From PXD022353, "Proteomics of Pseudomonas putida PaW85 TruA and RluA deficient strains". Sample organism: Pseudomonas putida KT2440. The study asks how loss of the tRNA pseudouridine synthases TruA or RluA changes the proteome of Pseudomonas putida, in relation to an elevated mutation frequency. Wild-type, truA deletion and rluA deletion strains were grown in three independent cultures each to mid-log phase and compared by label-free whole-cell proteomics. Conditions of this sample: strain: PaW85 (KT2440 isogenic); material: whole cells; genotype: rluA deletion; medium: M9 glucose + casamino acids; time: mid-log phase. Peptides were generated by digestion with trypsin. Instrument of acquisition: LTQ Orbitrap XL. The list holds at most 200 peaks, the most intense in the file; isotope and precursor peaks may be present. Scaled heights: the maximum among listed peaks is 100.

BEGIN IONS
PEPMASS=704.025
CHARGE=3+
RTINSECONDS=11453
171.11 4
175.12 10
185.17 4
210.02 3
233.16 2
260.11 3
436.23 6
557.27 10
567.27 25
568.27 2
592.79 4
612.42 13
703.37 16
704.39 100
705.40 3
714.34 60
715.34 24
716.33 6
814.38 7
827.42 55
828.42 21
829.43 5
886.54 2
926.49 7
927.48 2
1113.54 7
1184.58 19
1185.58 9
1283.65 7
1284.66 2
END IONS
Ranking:
- IGEAVKVEDGDAVIFMNFR: high
Theoretical neutral mass: 2109.0565 Da; Matched intensity: 65%; Protein: 2,3-bisphosphoglycerate-independent phosphoglycerate mutase (gpmI, Q88CX4); Protein positions: 241-259
Peak labels: 171.11 = b2 | 175.12 = y1 | 436.23 = y3 | 557.27 = b11++ | 567.27 = y4 | 568.27 = y4 isotope | 592.79 = b12++ | 714.34 = y5 | 715.34 = y5 isotope | 716.33 = y5 2nd isotope | 827.42 = y6 | 828.42 = y6 isotope | 829.43 = y6 2nd isotope | 926.49 = y7 | 1113.54 = b11 | 1184.58 = b12 | 1185.58 = b12 isotope | 1283.65 = b13 | 1284.66 = b13 isotope